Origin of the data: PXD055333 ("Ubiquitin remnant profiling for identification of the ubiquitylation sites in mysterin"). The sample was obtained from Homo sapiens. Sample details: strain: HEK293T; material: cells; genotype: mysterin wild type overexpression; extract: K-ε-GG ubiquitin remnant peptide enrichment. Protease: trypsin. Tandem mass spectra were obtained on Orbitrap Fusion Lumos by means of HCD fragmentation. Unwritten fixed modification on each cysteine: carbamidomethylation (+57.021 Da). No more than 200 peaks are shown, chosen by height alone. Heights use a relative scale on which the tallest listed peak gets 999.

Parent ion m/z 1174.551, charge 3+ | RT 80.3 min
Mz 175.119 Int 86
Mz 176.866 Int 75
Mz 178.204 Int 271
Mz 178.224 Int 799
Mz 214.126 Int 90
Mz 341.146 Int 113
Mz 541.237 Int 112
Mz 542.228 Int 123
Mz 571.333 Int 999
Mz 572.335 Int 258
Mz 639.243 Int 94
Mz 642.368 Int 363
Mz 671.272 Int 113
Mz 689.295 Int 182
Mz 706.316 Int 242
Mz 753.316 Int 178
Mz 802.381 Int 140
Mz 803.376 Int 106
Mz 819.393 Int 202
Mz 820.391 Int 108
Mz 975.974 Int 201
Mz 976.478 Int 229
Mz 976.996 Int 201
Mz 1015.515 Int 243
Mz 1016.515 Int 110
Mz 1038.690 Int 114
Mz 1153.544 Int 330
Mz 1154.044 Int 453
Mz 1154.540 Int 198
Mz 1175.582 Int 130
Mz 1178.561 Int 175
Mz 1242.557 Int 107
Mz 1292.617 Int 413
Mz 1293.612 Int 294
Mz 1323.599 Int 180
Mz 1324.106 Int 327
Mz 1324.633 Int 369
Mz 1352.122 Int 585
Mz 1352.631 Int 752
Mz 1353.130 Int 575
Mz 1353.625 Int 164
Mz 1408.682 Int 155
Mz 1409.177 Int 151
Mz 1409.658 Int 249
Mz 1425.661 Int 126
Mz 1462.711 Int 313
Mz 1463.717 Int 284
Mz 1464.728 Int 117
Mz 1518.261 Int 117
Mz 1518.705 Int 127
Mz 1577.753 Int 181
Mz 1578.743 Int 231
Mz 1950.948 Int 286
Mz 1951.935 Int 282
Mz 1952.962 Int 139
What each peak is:
175.119	y1
341.146	int PEN
541.237	b6-H2O
542.228	b6-NH3
571.333	y4
572.335	y4 iso1
642.368	y5
689.295	b7-NH3
706.316	b7
802.381	b8-NH3
819.393	b8
820.391	b8 iso1
975.974	y16++
976.478	y16++ iso1
1015.515	y8
1016.515	y8 iso1
1153.544	y19++
1154.044	y19++ iso1
1154.540	y19++ iso2
1178.561	y9
1292.617	y10
1293.612	y10 iso1
1323.599	y22++
1324.106	y22++ iso1
1352.122	y23++
1352.631	y23++ iso1
1353.130	y23++ iso2
1353.625	y23++ iso3
1408.682	y24++
1409.177	y24++ iso1
1462.711	y12
1463.717	y12 iso1
1464.728	y12 iso2
1577.753	y13
1950.948	y16
1951.935	y16 iso1
Possible identities:
  NSSAQAFLGPENPEEPYLDGINYNCVAPGK(gg)R (prob. 90%)
Mods: a diglycine remnant of ubiquitin on K30 | Chemical formula: C152H229N43O52S | Monoisotopic mass: 3520.6317 Da | Bond coverage: 13 of 30 | Protein's organism: Homo sapiens | Measured neutral mass: 3520.631 Da | Order not fixed by the main ion series: N1-F7, P10-N12, P13-E15, P16-L18, G20-I21, N24-V26, P28-K30